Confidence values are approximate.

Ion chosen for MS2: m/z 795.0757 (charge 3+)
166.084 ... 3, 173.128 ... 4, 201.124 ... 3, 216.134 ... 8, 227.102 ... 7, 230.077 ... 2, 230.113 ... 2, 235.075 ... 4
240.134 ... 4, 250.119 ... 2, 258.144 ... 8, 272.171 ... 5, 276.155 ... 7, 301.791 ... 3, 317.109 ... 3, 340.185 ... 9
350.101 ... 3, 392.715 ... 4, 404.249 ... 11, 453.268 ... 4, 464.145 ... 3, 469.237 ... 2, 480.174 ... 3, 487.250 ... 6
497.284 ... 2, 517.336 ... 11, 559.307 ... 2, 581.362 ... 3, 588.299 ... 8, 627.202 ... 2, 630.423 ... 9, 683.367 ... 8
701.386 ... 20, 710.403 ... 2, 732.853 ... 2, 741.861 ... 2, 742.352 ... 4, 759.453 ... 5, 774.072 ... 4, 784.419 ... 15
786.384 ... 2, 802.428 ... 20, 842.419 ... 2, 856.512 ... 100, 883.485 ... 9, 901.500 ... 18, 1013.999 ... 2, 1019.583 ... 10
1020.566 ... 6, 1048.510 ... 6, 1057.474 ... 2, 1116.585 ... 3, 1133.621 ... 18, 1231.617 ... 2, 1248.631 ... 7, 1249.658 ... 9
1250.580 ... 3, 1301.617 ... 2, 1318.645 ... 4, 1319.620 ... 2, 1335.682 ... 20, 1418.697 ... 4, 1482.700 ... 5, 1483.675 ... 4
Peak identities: 276.155 y2 +EK, 404.249 y3 +K, 517.336 y4 +L, 630.423 y5 +L, 759.453 y6 +E, 856.512 y7 +P, 1019.583 y8 +Y, 1133.621 y9 +N, 1248.631 y10 +D, 1335.682 y11 +S, 1482.700 y12 +M(ox), 741.861 y12 2+, 230.113 b3 +AAS, 487.250 b5 +KE, 588.299 b6 +T, 701.386 b7 +I, 802.428 b8 +T, 901.500 b9 +V, 1250.580 b12 +M(ox)SD, 258.144 y2-H2O, 1116.585 y9-NH3, 1231.617 y10-NH3, 1318.645 y11-NH3, 732.853 y12-H2O 2+, 469.237 b5-H2O, 683.367 b7-H2O, 784.419 b8-H2O, 392.715 b8-H2O 2+, 883.485 b9-H2O, 173.128 int TV-CO, 201.124 int TV, 216.134 int SK, 227.102 int PE, 230.077 int DN, 235.075 int M(ox)S, 317.109 int SDN, 340.185 int PEL, 350.101 int M(ox)SD, 453.268 int PELL, 464.145 int M(ox)SDN, 480.174 int SDNY, 581.362 int PELLK, 710.403 int PELLKE
Ranking:
- AASKETITVM(ox)SDNYPELLKEK [firm, 99%]
Chemical formula: C103H171N25O37S
Mass error: +2.7 ppm
Explained intensity: 84%
Cleavages seen: 16 of 20
Protein: Phosphatidylinositol transfer protein SFH5 (SMACR_03640, A0A8S8ZAY3)
Position in protein: 267-287
Organism: Sordaria macrospora
Residues whose order the peaks leave open: A1-S3, K4-E5, E20-K21

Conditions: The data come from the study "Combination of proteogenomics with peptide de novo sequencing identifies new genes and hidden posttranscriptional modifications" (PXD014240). The sample material stems from Sordaria macrospora. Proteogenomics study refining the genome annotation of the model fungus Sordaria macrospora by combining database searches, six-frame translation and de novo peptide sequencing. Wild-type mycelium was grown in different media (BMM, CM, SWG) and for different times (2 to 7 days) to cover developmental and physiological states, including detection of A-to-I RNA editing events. The sample: strain: R19027 (wild type); genotype: wild type; genome: PRJNA391581; material: mycelium; time: 7 days; medium: BMM liquid medium; method: trypsin digestion, pH 8. Proteolysis: trypsin.